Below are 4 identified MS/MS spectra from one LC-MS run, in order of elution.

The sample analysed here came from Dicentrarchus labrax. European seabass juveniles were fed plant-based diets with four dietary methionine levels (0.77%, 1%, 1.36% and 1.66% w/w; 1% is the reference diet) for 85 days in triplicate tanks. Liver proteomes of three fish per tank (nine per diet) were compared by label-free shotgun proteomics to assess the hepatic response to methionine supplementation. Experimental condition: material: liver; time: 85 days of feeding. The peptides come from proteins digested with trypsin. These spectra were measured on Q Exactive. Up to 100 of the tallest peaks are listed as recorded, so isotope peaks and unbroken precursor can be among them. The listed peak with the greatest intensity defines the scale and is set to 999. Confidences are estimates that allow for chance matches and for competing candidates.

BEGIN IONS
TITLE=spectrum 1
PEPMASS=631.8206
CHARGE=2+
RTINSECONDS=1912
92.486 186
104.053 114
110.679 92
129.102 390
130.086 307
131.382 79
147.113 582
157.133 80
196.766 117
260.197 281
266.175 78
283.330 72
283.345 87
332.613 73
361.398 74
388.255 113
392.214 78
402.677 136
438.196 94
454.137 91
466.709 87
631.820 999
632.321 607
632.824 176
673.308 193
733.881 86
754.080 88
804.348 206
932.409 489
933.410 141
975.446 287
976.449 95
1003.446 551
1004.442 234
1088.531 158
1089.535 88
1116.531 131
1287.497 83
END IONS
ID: RLC[Carbamidomethyl]ENMAGALK (99%)
Calculated monoisotopic mass: 1261.6271 Da; Explained intensity: 83%; Precursor neutral mass: 1261.627 Da; Stretches of unproven order: R1-N5
Peak labels: 147.113 -> y1+ +K, 260.197 -> y2+ +L, 388.255 -> y4+ +GA, 673.308 -> b5+, 804.348 -> b6+ +M, 402.677 -> b6++, 438.196 -> b7++ +A, 932.409 -> b8+ +G, 466.709 -> b8++, 1003.446 -> b9+ +A, 1116.531 -> b10+ +L, 129.102 -> y1-H2O+, 130.086 -> y1-NH3+, 975.446 -> y9-H2O+, 1088.531 -> y10-H2O+, 631.820 -> precursor++, 104.053 -> imm M, 632.321 -> precursor++ isotope, 632.824 -> precursor++ 2nd isotope, 933.410 -> b8+ isotope, 976.449 -> y9-H2O+ isotope, 1004.442 -> b9+ isotope, 1089.535 -> y10-H2O+ isotope

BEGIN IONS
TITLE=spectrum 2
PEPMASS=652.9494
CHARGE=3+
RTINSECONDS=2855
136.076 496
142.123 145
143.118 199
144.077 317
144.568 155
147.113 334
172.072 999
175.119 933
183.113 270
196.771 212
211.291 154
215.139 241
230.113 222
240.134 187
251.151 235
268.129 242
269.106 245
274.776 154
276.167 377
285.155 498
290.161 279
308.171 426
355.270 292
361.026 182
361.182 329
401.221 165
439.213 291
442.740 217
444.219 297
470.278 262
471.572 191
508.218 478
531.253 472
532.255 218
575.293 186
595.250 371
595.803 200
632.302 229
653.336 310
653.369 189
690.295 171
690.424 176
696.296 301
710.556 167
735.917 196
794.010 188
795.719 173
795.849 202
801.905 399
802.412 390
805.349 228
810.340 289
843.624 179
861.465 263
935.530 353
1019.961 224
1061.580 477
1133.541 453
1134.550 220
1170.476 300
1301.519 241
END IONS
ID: NGIGIHMYTC[Carbamidomethyl]NTSM[Oxidation]ADR (99%)
Calculated monoisotopic mass: 1955.8288 Da; Explained intensity: 44%; Precursor neutral mass: 1955.826 Da; Stretches of unproven order: N1-G2, G4-C10, A15-D16
Peak labels: 175.119 -> y1+ +R, 361.182 -> y3+ +AD, 508.218 -> y4+ +M[Oxidation], 595.250 -> y5+ +S, 696.296 -> y6+ +T, 810.340 -> y7+ +N, 172.072 -> b2+ +NG, 285.155 -> b3+ +I, 444.219 -> y4-CH4SO+, 531.253 -> y5-CH4SO+, 632.302 -> y6-CH4SO+, 1170.476 -> y10-CH4SO+, 1301.519 -> y11-CH4SO+, 268.129 -> b3-NH3+, 575.293 -> b6-NH3+, 144.077 -> a2+, 308.171 -> internal GIH, 439.213 -> internal GIHM, 136.076 -> imm Y, 532.255 -> y5-CH4SO+ isotope

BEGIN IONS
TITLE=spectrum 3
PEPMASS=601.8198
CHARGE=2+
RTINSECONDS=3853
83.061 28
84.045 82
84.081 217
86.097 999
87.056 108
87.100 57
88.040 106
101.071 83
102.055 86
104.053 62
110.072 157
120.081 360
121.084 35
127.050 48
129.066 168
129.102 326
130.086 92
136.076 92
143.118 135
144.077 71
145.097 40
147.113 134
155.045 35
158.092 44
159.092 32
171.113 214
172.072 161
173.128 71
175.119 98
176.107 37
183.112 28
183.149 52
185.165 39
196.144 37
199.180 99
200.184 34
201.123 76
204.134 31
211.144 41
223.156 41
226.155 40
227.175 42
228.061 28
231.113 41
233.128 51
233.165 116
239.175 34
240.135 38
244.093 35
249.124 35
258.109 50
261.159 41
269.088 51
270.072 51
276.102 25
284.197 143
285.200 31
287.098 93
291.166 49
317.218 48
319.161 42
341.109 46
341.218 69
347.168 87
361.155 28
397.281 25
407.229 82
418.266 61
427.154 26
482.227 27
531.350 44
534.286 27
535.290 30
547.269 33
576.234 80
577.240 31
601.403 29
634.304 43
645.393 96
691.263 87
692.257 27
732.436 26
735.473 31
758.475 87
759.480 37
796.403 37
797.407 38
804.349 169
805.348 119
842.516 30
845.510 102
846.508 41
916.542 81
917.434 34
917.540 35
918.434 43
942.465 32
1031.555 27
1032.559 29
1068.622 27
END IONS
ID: NGDASINLTGLK (99%)
Calculated monoisotopic mass: 1201.6303 Da; Explained intensity: 43%; Precursor neutral mass: 1201.625 Da; Stretches of unproven order: N1-G2, G10-L11
Peak labels: 147.113 -> y1+ +K, 317.218 -> y3+ +GL, 418.266 -> y4+ +T, 531.350 -> y5+ +L, 645.393 -> y6+ +N, 758.475 -> y7+ +I, 845.510 -> y8+ +S, 916.542 -> y9+ +A, 172.072 -> b2+ +NG, 287.098 -> b3+ +D, 129.102 -> y1-H2O+, 130.086 -> y1-NH3+, 155.045 -> b2-NH3+, 269.088 -> b3-H2O+, 270.072 -> b3-NH3+, 341.109 -> b4-NH3+, 427.154 -> b5-H2O+, 87.056 -> a1+, 144.077 -> a2+, 244.093 -> internal GDA, 341.218 -> internal INL, 84.081 -> imm K-NH3, 86.097 -> imm L/I, 88.040 -> imm D, 87.100 -> imm L/I isotope, 759.480 -> y7+ isotope, 846.508 -> y8+ isotope, 917.540 -> y9+ isotope

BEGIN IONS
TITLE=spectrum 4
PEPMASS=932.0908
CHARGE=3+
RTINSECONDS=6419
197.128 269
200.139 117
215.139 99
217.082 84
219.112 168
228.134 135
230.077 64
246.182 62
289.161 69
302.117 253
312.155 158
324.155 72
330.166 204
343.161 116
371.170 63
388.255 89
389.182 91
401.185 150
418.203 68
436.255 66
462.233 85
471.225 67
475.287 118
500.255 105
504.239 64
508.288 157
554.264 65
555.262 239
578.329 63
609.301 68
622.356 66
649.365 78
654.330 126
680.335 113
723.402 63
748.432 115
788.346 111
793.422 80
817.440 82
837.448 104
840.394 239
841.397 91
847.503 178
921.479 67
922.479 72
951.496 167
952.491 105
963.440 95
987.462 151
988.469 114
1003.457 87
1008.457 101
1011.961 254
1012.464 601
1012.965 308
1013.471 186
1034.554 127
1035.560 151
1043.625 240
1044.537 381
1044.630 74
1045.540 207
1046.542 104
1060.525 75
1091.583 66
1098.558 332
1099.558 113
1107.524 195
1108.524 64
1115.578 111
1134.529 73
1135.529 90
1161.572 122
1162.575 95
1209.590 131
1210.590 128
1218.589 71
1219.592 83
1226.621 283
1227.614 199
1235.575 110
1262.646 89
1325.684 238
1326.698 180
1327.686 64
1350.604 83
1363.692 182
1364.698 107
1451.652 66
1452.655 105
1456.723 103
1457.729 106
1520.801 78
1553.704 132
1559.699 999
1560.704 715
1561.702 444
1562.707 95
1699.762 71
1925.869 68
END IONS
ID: ITDVNDNPPEFTTDTFFGEVHENR (99%)
Calculated monoisotopic mass: 2793.2518 Da; Explained intensity: 28%; Precursor neutral mass: 2793.251 Da; Stretches of unproven order: I1-T2, V4-N7, P9-E10, F11-T12, G18-E19, N23-R24
Peak labels: 289.161 -> y2+ +NR, 418.203 -> y3+ +E, 555.262 -> y4+ +H, 654.330 -> y5+ +V, 840.394 -> y7+ +GE, 987.462 -> y8+ +F, 1134.529 -> y9+ +F, 1235.575 -> y10+ +T, 1350.604 -> y11+ +D, 1451.652 -> y12+ +T, 1699.762 -> y14+ +FT, 1925.869 -> y16+ +PE, 963.440 -> y16++, 1011.961 -> y17++ +P, 215.139 -> b2+ +IT, 330.166 -> b3+ +D, 1003.457 -> y17-NH3++, 197.128 -> b2-H2O+, 312.155 -> b3-H2O+, 324.155 -> internal PPE, 471.225 -> internal PPEF, 841.397 -> y7+ isotope, 988.469 -> y8+ isotope, 1012.464 -> y17++ isotope, 1012.965 -> y17++ 2nd isotope, 1013.471 -> y17++ 3rd isotope, 1135.529 -> y9+ isotope, 1452.655 -> y12+ isotope